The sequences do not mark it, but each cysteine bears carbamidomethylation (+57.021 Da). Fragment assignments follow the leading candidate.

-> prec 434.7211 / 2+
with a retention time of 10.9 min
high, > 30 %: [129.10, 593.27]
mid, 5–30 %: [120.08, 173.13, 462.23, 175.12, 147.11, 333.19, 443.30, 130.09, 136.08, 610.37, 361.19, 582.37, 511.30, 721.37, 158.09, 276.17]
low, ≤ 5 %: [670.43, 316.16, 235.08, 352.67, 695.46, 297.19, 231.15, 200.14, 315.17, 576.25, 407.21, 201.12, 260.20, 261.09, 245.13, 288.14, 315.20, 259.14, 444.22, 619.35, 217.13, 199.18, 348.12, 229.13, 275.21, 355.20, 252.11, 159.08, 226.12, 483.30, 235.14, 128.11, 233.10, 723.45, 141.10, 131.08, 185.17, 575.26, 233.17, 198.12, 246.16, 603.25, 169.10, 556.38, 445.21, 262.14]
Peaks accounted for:
175.12: y1 +R
246.16: y2 +A
333.19: y3 +S
462.23: y4 +E
593.27: y5 +M
721.37: y6 +K
361.19: y6 2+
276.17: b2 +FK
407.21: b3 +M
158.09: y1-NH3
229.13: y2-NH3
316.16: y3-NH3
444.22: y4-H2O
445.21: y4-NH3
575.26: y5-H2O
576.25: y5-NH3
352.67: y6-NH3 2+
259.14: b2-NH3
131.08: int. SA-CO
159.08: int. SA
233.10: int. ME-CO
261.09: int. ME
348.12: int. MES
120.08: immonium F
Proposed peptide: FKMESAR, firm
Calculated monoisotopic mass: 867.4273 Da | Precursor mass error: +0.4 ppm | Measured neutral mass: 867.428 Da

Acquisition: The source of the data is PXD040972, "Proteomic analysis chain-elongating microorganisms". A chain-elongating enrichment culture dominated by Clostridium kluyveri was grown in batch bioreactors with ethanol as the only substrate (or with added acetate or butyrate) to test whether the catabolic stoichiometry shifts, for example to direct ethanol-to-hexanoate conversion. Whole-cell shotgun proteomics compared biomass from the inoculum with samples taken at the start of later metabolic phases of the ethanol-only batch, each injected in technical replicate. Conditions of this sample: organism: Clostridium kluyveri-dominated enrichment culture; material: cell pellet; medium: mineral medium. The digesting enzyme was trypsin. For these measurements the instrument was Q Exactive and fragmentation was done by HCD.